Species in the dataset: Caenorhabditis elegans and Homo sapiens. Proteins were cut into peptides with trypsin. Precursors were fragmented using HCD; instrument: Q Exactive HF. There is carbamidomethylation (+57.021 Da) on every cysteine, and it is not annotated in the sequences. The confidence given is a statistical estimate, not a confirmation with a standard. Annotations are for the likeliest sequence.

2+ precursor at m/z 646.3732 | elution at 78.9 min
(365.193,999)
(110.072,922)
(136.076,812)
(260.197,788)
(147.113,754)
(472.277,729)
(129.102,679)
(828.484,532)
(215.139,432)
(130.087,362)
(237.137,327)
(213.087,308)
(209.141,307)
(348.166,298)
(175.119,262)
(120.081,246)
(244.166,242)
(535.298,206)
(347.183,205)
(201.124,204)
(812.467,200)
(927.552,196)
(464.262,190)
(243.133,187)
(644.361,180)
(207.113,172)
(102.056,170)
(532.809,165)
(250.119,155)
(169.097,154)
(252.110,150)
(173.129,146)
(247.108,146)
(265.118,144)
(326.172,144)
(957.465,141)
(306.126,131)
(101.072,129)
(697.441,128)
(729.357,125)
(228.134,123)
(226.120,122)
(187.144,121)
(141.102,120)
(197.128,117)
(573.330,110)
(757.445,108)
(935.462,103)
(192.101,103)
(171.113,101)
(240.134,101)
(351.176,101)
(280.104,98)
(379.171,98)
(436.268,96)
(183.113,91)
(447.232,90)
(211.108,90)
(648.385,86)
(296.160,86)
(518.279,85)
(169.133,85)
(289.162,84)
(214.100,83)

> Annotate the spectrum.
y1 = 147.113; y2 = 260.197; y4 = 472.277; y5 = 573.330; y6 = 644.361; y7 = 757.445; y8 = 828.484; y9 = 927.552; y10 2+ = 532.809; b2 = 228.134; b3 = 365.193; b4 = 464.262; b5 = 535.298; b6 = 648.385; y1-H2O = 129.102; y1-NH3 = 130.087; b2-NH3 = 211.108; b3-H2O = 347.183; b3-NH3 = 348.166; b4-NH3 = 447.232; a4 = 436.268; internal VA = 171.113; internal HV-CO = 209.141; internal PD = 213.087; internal HV = 237.137; internal NH = 252.110; internal PDL = 326.172; internal NHV = 351.176; immonium H = 110.072

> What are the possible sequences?
LNHVAIATPDLK (99%)

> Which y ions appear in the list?
y1, y2, y4, y5, y6, y7, y8, y9 and y10.

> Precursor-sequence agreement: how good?
With a calculated m/z of 646.3721, the error comes to +1.7 ppm.

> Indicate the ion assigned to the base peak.
The peak at m/z 365.193 is b3: the first 3 residues (LNH), charge 1+.